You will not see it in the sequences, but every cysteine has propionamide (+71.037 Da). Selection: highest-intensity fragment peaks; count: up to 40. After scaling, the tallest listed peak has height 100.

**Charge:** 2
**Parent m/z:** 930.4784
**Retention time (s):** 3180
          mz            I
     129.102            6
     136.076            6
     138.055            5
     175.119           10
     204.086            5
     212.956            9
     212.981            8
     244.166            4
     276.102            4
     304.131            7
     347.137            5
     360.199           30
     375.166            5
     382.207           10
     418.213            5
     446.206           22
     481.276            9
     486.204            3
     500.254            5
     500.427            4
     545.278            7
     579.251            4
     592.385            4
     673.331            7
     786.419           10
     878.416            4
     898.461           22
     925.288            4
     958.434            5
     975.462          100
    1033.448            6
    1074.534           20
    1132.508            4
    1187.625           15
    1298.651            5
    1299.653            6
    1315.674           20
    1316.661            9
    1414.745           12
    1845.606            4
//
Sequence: VGM[Oxidation]AAVQLVPGQAFDGQR, probability 99%
Calculated monoisotopic mass: 1858.9360 Da
Intensity explained: 75%
Bond coverage: 10 of 17
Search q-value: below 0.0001
From protein: long-chain-fatty-acid--CoA ligase (SLC27A5, A6QM10)
Protein positions: 594-611
Observed mass: 1858.942 Da
Stretches of unproven order: V1-M3, G11-D15, G16-Q17
Peak identities: 175.119 [y(1)], 360.199 [y(3)], 878.416 [y(8)], 975.462 [y(9)], 1074.534 [y(10)], 1187.625 [y(11)], 1315.674 [y(12)], 1414.745 [y(13)], 304.131 [b(3)], 375.166 [b(4)], 446.206 [b(5)], 545.278 [b(6)], 673.331 [b(7)], 786.419 [b(8)], 958.434 [y(9)-NH3], 1298.651 [y(12)-NH3], 382.207 [b(5)-CH4SO], 481.276 [b(6)-CH4SO], 129.102 [a(2)], 418.213 [a(5)], 276.102 [internal GM[Oxidation]A], 347.137 [internal GM[Oxidation]AA], 1299.653 [y(12)-NH3 iso1]

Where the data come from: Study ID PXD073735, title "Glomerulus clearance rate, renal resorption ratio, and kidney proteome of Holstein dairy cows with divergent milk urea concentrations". Species of origin: Bos taurus. Conditions of this sample: strain: German Holstein; material: kidney cortex and medulla; medium: total mixed ration, 15% crude protein. Digestion of the proteins employed trypsin. Data acquired on Q Exactive HF.